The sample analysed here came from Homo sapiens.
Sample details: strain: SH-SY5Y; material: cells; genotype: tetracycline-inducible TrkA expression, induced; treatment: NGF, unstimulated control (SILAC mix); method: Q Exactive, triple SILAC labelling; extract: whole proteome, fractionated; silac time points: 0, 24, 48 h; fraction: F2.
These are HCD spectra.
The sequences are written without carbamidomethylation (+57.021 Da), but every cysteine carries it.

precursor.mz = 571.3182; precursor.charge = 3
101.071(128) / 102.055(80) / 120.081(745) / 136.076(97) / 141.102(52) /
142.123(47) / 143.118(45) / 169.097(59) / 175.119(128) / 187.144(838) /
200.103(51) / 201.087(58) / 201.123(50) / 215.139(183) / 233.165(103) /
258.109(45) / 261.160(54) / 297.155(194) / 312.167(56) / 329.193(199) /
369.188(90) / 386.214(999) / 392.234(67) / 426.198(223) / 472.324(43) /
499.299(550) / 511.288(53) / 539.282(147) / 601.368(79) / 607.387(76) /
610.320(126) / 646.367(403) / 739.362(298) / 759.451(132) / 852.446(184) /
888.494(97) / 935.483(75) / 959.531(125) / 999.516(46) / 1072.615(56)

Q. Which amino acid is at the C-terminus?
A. It is arginine (R).

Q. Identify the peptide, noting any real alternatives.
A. TIPAQELAELFLGPGR [99%]

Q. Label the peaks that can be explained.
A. 175.12 y1; 329.19 y3; 386.21 y4; 499.30 y5; 646.37 y6; 759.45 y7; 888.49 y8; 959.53 y9; 1072.62 y10; 215.14 b2; 511.29 b5; 312.17 y3-NH3; 369.19 y4-NH3; 935.48 b9-H2O; 187.14 a2; 141.10 PA-CO internal; 169.10 PA internal; 200.10 AQ internal; 201.09 AE internal; 233.17 LF-CO internal; 258.11 QE internal; 261.16 LF internal; 297.16 PAQ internal; 426.20 PAQE internal; 539.28 PAQEL internal; 610.32 PAQELA internal; 101.07 imm. Q; 102.06 imm. E; 120.08 imm. F

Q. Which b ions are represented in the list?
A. b2 and b5.

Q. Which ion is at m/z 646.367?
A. That's y6 at m/z 646.367, in other words the last 6 residues (FLGPGR), charge 1+.